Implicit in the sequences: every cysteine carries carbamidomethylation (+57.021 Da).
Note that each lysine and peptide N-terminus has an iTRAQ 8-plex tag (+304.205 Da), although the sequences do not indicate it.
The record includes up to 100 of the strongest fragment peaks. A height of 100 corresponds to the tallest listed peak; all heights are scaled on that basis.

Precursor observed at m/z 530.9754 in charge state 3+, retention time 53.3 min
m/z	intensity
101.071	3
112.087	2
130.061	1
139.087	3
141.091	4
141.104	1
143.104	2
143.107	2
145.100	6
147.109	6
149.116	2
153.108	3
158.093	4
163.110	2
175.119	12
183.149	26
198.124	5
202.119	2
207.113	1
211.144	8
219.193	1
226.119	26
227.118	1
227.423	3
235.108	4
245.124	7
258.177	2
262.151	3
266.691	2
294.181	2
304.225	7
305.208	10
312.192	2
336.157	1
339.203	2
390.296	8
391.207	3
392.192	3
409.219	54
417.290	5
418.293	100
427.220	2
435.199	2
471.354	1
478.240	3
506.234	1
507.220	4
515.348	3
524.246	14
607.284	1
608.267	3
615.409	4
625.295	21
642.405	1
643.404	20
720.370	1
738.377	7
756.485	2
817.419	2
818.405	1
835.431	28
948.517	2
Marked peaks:
418.293	b1
409.219	y3
835.431	y7
183.149	int LP-CO
226.119	int PQ
625.295	y5
643.404	b3
524.246	y4
175.119	y1
211.144	int LP
738.377	y6
245.124	y2-NH3
198.124	int PQ-CO
615.409	a3
235.108	int FS
507.220	y4-NH3
158.093	y1-NH3
392.192	y3-NH3
101.071	immonium Q
391.207	y3-H2O
262.151	y2
515.348	b2
608.267	y5-NH3
312.192	int PIT
817.419	y7-H2O
294.181	int PIT-H2O
427.220	int PITN[Deamidated]
112.087	immonium R-NH3
948.517	y8
339.203	int PQL
756.485	b4
607.284	y5-H2O
506.234	y4-H2O
207.113	int FS-CO
720.370	y6-H2O
818.405	y7-NH3
Leading candidate: LPQLPITN[Deamidated]FSR
Confidence in the match: 0.99
Elemental formula: C66[13C]7H119N18[15N]O20; Monoisotopic mass: 1589.9084 Da; Precursor mass error: -2.5 ppm; Backbone bonds with an ion: 10 of 10; Protein match: Filamin A (FLNA, A0A452E7C9); Residues: 180-190; Measured neutral mass: 1589.904 Da

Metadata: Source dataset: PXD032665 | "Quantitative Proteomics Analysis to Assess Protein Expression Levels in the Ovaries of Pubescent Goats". Species: Capra hircus. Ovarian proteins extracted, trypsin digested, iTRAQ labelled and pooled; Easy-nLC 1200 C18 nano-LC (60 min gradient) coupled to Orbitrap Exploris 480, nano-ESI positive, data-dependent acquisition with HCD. Sample conditions: strain: Anhui white goat; material: ovary; itraq mix: prepubertal and pubertal ovaries. Proteolytic enzyme: trypsin.